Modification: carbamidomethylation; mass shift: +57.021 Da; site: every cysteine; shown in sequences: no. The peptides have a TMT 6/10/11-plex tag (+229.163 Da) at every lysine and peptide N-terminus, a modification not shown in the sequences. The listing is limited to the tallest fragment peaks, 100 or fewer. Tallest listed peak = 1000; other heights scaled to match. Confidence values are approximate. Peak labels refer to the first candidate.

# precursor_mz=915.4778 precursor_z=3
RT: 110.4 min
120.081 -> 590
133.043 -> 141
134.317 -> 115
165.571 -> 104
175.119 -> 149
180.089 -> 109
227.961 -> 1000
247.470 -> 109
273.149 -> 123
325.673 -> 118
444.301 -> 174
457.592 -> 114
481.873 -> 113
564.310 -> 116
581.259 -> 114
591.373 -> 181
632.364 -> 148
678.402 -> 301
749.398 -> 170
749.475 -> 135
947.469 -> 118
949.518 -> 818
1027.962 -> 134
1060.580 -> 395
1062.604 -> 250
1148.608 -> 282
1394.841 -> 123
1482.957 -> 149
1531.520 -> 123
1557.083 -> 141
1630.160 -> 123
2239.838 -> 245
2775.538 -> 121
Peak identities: y(1) (175.119), y(6) (749.398), y(9) (1060.580), b(2) (444.301), b(3) (591.373), b(4) (678.402), b(7) (949.518), b(8) (1062.604), immonium F (120.081), immonium C(cam) (133.043)
Leading candidate: TIFSVGDIICFDSPLTLSSTWR [0.90]
Modifications: only the fixed ones
Elemental formula: C122[13C]4H195N28[15N]O37S
Calculated monoisotopic mass: 2743.4094 Da
Matched intensity: 44%
Bond coverage: 8 of 21
Source protein: Nuclear pore membrane glycoprotein 210 (Gp210, A1Z6H7)
Protein positions: 1459-1480
Species: Drosophila melanogaster
Order not shown by the fragments: T1-I2, V5-D7, I9-S13, P14-T16, L17-W21

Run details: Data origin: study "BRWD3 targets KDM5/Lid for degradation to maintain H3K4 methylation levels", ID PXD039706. Biological source: Drosophila melanogaster. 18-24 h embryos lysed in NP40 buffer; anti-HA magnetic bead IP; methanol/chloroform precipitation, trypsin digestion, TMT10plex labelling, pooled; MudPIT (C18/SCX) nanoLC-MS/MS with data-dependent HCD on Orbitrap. The sample: material: embryos; time: 18-24 h after egg laying; extract: anti-HA immunoprecipitation; mixed conditions: BRWD3-HA IP and Oregon-R control IP, 3 replicates each. The digest was prepared with trypsin. Setup: Orbitrap Fusion, HCD.